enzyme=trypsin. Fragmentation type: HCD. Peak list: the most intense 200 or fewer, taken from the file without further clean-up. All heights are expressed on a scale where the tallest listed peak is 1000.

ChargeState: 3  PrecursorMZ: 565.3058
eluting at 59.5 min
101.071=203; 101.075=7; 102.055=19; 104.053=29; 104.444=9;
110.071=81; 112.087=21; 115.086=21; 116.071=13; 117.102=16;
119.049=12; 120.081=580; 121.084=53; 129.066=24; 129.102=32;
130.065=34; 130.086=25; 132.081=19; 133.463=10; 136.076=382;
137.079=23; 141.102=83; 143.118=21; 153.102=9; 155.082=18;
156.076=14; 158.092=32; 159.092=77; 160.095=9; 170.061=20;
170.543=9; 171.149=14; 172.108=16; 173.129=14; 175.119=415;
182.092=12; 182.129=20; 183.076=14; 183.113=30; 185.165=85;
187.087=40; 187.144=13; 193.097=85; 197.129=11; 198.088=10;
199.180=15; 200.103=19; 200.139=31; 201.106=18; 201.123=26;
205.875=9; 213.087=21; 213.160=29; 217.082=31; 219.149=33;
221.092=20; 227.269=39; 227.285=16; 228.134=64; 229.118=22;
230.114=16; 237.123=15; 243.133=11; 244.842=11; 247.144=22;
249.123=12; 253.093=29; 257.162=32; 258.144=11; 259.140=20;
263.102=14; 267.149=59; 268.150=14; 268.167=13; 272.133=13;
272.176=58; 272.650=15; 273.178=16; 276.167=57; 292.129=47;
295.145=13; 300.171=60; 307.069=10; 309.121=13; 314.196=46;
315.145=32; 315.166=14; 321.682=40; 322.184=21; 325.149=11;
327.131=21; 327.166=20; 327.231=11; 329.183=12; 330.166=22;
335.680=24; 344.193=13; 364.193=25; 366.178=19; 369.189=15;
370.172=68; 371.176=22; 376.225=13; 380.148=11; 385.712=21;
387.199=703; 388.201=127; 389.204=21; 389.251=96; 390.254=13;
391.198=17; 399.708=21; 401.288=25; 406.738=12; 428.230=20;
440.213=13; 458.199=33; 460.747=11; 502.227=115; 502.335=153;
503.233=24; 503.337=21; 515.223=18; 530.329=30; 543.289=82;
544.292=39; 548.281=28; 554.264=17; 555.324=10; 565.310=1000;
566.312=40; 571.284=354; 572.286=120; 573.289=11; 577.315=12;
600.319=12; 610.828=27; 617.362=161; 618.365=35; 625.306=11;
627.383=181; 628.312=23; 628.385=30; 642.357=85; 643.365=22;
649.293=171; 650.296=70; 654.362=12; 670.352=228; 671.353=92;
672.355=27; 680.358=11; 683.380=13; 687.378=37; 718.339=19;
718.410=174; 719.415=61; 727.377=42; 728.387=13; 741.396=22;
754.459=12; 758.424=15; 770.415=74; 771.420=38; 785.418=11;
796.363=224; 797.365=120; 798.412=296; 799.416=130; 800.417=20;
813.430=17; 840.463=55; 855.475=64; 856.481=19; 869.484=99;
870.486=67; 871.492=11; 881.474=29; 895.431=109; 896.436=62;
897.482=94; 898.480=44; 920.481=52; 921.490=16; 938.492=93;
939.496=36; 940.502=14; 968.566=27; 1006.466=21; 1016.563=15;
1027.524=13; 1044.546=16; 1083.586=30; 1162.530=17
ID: LWQASGLGYTDLITR (prob. 99%)
Mods: none
Formula: C77H120N20O23
Calculated monoisotopic mass: 1692.8835 Da
Error: +7.1 ppm
Backbone bonds with an ion: 10 of 14
Observed mass: 1692.896 Da
What each peak is:
imm(Q) 101.071
imm(R-17) 112.087
imm(Y) 136.076
imm(Y) isotope 137.079
y1-17 158.092
imm(W) 159.092
imm(W) isotope 160.095
y1 175.119
int GLG 228.134
int SGL 258.144
y2-17 259.140
a2 272.176
a2 isotope 273.178
y2 276.167
b2 300.171
int SGLG 315.166
int ASGL 329.183
int TDL 330.166
int YTD 380.148
y3 389.251
y3 isotope 390.254
int GLGY 391.198
b3 428.230
y8-18(2+) 460.747
y4 502.335
y4 isotope 503.337
y5 617.362
y5 isotope 618.365
b6-18 625.306
y6 718.410
y6 isotope 719.415
b8 813.430
y7 881.474
y8-18 920.481
y8-18 isotope 921.490
y8 938.492
y8 isotope 939.496
y8 2nd isotope 940.502
Likely also present: DREGIVQVFFDPDR (3+, m/z 564.95): b2 272.133, y3 387.199, b4 458.199, y4 502.227, b5 571.284, y5 649.293, b6 670.352, y6 796.363, b7 798.412, y7 895.431, b8 897.482, b9 1044.546